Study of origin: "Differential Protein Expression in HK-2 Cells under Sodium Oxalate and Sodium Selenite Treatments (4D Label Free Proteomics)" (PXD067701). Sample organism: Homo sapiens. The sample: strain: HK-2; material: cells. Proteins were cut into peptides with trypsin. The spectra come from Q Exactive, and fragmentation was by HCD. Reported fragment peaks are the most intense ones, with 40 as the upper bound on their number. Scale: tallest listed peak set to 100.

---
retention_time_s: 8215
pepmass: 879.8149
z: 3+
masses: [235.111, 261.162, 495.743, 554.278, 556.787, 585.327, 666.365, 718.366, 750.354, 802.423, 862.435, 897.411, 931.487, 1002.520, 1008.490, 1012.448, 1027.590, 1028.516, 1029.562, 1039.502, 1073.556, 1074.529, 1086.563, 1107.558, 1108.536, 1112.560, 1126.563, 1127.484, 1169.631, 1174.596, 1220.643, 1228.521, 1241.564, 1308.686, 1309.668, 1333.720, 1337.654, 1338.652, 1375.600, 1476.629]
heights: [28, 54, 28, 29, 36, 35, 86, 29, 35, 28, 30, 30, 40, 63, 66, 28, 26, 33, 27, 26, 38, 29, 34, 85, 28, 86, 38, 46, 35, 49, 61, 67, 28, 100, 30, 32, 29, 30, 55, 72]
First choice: TAQPHPK[Carbamyl]LLGTIYTAAEEIEAVGGK - unlikely, 35% or other - likely, 65%
Peak annotations: 585.327 = b11-H2O²⁺; 802.423 = y8; 931.487 = y9; 1002.520 = y10; 1073.556 = y11; 1169.631 = b11-H2O; 1174.596 = y12; 1337.654 = y13; 1338.652 = y13 13C